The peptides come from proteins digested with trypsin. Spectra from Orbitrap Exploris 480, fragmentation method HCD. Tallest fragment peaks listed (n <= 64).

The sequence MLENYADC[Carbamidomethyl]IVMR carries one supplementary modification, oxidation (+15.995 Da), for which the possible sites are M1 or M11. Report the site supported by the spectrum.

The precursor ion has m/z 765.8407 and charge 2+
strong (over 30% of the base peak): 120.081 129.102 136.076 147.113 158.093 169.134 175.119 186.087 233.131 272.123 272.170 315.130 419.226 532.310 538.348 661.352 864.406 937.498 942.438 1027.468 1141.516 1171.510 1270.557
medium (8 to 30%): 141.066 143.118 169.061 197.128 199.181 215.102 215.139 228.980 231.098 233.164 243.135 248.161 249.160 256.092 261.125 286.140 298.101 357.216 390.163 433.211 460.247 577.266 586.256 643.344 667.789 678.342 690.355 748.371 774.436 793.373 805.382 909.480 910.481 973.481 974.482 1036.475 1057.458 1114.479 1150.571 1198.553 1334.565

The fragment evidence, y7 at 864.406, y9 at 1141.516 and y10 at 1270.557, agrees with M1 but not with M11. M1 carries the modification: M[Oxidation]LENYADC[Carbamidomethyl]IVMR.

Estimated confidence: near certain
Peaks accounted for:
m/z 136.076: Y immonium
m/z 158.093: y1-NH3
m/z 175.119: y1
m/z 197.128: b2-CH4SO
m/z 233.131: a2
m/z 261.125: b2
m/z 678.342: y5
m/z 793.373: y6
m/z 864.406: y7
m/z 1027.468: y8
m/z 1141.516: y9
m/z 1270.557: y10